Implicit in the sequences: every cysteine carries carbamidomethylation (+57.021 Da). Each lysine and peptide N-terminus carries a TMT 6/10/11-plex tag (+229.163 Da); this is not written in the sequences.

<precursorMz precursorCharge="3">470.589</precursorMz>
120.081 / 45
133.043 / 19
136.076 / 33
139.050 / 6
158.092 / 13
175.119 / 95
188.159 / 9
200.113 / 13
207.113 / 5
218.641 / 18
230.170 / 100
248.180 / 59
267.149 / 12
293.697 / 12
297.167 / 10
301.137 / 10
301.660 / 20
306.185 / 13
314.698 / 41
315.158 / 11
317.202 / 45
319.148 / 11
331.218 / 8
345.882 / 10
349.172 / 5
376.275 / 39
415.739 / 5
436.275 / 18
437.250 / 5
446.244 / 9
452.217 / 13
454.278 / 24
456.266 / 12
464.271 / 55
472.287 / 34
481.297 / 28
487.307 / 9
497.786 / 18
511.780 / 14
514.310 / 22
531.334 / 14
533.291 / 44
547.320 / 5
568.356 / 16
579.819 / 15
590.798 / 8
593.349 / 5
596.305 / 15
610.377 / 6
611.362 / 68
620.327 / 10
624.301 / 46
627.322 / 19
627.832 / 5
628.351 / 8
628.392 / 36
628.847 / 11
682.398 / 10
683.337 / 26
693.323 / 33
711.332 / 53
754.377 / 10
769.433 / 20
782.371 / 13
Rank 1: SFCSAPSLRR, probability 99%
Calculated monoisotopic mass: 1408.7448 Da
Intensity explained: 60%
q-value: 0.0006
Protein's organism: Homo sapiens
Ions assigned: [(175.12, "y1"), (331.22, "y2"), (531.33, "y4"), (628.39, "y5"), (314.70, "y5(2+)"), (317.20, "b1"), (464.27, "b2"), (624.30, "b3"), (711.33, "b4"), (782.37, "b5"), (158.09, "y1-NH3"), (514.31, "y4-NH3"), (610.38, "y5-H2O"), (611.36, "y5-NH3"), (306.19, "y5-NH3(2+)"), (682.40, "y6-NH3"), (769.43, "y7-NH3"), (693.32, "b4-H2O"), (436.28, "a2"), (596.31, "a3"), (683.34, "a4"), (754.38, "a5"), (454.28, "int(PSLR)"), (120.08, "imm(F)"), (133.04, "imm(C(cam))"), (230.17, "cleaved tag")]

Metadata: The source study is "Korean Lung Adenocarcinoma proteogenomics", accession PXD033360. This one is from Homo sapiens. Sample details: material: lung tissue; clinical group: never-smoker lung adenocarcinoma without EGFR or ALK alteration; extract: tryptic peptides, high-pH reversed-phase fraction, global proteome; fraction: 10. The protease used was trypsin. MS2 spectra: HCD, acquired on Q Exactive.